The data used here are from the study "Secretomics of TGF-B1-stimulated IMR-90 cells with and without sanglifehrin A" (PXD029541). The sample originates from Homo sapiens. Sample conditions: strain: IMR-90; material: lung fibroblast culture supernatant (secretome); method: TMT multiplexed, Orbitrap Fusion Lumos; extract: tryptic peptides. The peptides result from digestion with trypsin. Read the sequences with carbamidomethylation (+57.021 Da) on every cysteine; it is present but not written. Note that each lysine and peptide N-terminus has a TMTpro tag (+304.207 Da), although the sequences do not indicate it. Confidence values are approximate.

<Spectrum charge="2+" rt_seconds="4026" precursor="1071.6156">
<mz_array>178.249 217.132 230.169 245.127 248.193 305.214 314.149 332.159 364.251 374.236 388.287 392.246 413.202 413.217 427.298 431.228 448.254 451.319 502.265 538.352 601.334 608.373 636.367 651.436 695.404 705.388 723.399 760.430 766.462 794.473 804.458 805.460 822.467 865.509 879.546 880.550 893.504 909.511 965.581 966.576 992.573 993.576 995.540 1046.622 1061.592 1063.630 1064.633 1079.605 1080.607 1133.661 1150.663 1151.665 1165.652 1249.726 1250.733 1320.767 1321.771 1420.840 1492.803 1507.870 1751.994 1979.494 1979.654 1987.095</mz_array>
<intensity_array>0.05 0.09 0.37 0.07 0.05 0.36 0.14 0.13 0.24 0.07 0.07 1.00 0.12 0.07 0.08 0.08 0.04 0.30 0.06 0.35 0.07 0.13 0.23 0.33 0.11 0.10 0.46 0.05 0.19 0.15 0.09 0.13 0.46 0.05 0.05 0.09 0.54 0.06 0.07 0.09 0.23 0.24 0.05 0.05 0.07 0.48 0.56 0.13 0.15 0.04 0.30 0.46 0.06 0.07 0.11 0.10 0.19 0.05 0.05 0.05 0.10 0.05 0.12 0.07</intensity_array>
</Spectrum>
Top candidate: SPFSVAVSPSLDLSK
Confidence: 99%
Modifications: only the fixed ones
Chemical formula: C85[13C]14H162N18[15N]4O29
Monoisotopic mass: 2141.2229 Da
Matched intensity: 76%
Bonds covered: 13 of 14
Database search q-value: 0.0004
Protein's organism: Homo sapiens
Order taken from the database: P2-F3
Labelled peaks: [(451.319, "y1"), (538.352, "y2"), (651.436, "y3"), (766.462, "y4"), (879.546, "y5"), (966.576, "y6"), (1063.630, "y7"), (1150.663, "y8"), (1249.726, "y9"), (1320.767, "y10"), (392.246, "b1"), (636.367, "b3"), (723.399, "b4"), (822.467, "b5"), (893.504, "b6"), (992.573, "b7"), (1079.605, "b8"), (705.388, "b4-H2O"), (804.458, "b5-H2O"), (1061.592, "b8-H2O"), (364.251, "a1"), (608.373, "a3"), (695.404, "a4"), (794.473, "a5"), (865.509, "a6"), (217.132, "int PF-CO"), (245.127, "int PF"), (314.149, "int PFS-H2O"), (332.159, "int PFS"), (413.202, "int PSLD"), (431.228, "int PFSV"), (502.265, "int PFSVA"), (601.334, "int PFSVAV"), (305.214, "tag ion"), (993.576, "b7 13C"), (1064.633, "y7 13C"), (1080.607, "b8 13C")]